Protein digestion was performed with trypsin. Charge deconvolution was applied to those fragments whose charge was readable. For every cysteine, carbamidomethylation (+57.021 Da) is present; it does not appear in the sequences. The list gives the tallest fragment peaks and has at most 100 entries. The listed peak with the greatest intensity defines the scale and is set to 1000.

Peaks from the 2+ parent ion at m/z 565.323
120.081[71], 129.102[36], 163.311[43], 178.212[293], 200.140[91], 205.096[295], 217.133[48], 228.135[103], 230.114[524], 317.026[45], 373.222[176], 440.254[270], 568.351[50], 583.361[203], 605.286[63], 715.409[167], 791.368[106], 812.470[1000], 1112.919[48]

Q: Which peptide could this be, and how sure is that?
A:
#1 FGLPFKPLPN: 99%

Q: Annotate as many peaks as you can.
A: Imm-F = 120.081, b2 = 205.096, y2 = 230.114, internal PFK = 373.222, y4 = 440.254, y5 = 568.351, internal PFKPL = 583.361, y6 = 715.409, y7 = 812.470

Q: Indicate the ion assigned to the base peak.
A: m/z: 812.470 | Ion: y7 | Description: the last 7 residues (PFKPLPN), charge 1+

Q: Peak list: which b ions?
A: b2.